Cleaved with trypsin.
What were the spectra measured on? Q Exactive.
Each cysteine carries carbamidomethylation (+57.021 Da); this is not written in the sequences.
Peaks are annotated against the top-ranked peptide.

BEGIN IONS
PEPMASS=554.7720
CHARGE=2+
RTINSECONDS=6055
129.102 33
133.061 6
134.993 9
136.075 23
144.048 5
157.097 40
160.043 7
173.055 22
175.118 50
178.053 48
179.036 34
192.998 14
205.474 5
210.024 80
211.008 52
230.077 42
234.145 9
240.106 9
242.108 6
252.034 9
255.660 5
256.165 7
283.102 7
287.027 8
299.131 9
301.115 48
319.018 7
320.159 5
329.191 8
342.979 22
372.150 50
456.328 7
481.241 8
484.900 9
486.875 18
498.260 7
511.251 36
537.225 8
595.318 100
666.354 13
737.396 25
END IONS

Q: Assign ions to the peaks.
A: 175.118 = y1, 498.260 = y4, 595.318 = y5, 666.354 = y6, 737.396 = y7, 173.055 = b1, 230.077 = b2, 301.115 = b3, 372.150 = b4, 481.241 = y4-NH3, 283.102 = b3-H2O

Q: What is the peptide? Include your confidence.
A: (+43.01)-EGAAAAPPPER (probable, 90%)